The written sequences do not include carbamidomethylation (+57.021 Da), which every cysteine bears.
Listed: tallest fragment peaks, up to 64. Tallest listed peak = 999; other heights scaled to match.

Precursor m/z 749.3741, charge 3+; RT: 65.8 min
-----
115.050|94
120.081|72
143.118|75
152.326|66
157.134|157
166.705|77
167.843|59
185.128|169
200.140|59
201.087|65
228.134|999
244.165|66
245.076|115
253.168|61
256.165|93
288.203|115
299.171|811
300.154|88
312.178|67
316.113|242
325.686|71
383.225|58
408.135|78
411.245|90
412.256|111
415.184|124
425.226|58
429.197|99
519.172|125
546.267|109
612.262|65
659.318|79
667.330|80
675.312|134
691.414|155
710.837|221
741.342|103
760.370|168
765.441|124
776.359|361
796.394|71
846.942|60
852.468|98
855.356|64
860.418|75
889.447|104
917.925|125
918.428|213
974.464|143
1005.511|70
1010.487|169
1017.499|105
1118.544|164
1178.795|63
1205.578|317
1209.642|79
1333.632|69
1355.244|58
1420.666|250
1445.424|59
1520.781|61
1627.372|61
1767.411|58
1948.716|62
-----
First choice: [+43.0058]-ALALDEAVSQSTQITEFHDK
Posterior probability: 99%
Other possibilities: none close
Modifications: carbamylation on the N-terminus; Precursor mass error: +6.3 ppm; Intensity explained: 68%; Bonds covered: 15 of 19; Source protein: Microtubule-actin cross-linking factor 1, isoforms 6/7 (MACF1, O94854); Position in protein: 2007-2026; Stretches of unproven order: E6-A7, F17-K20
Fragment assignments:
-----
115.050|94 = b(1)+
120.081|72 = F immonium
143.118|75 = n/a
152.326|66 = n/a
157.134|157 = internal LA-CO
166.705|77 = n/a
167.843|59 = n/a
185.128|169 = internal LA
200.140|59 = a(2)+
201.087|65 = internal EA
228.134|999 = b(2)+
244.165|66 = n/a
245.076|115 = internal DE
253.168|61 = n/a
256.165|93 = n/a
288.203|115 = n/a
299.171|811 = b(3)+
300.154|88 = internal ALD
312.178|67 = n/a
316.113|242 = internal DEA
325.686|71 = n/a
383.225|58 = n/a
408.135|78 = n/a
411.245|90 = n/a
412.256|111 = b(4)+
415.184|124 = internal DEAV
425.226|58 = n/a
429.197|99 = internal ALDE
519.172|125 = n/a
546.267|109 = y(4)+
612.262|65 = n/a
659.318|79 = n/a
667.330|80 = y(11)++
675.312|134 = y(5)+
691.414|155 = n/a
710.837|221 = y(12)++
741.342|103 = n/a
760.370|168 = y(13)++
765.441|124 = n/a
776.359|361 = y(6)+
796.394|71 = n/a
846.942|60 = n/a
852.468|98 = n/a
855.356|64 = n/a
860.418|75 = y(15)++
889.447|104 = y(7)+
917.925|125 = y(16)++
918.428|213 = y(16)++ M+1
974.464|143 = y(17)++
1005.511|70 = n/a
1010.487|169 = n/a
1017.499|105 = y(8)+
1118.544|164 = y(9)+
1178.795|63 = n/a
1205.578|317 = y(10)+
1209.642|79 = n/a
1333.632|69 = y(11)+
1355.244|58 = n/a
1420.666|250 = y(12)+
1445.424|59 = n/a
1520.781|61 = n/a
1627.372|61 = n/a
1767.411|58 = n/a
1948.716|62 = n/a
-----

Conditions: Sample species: Homo sapiens. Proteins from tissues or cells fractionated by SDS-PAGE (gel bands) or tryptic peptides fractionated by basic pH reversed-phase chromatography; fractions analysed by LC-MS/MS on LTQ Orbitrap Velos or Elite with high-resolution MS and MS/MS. Sample conditions: clinical group: histologically normal; time: adult; material: lung; extract: basic reversed-phase peptide fractionation; method: basic reversed-phase fractionation, LTQ Orbitrap Velos; fraction: 09. Proteins were digested with trypsin. Ions fragmented via HCD.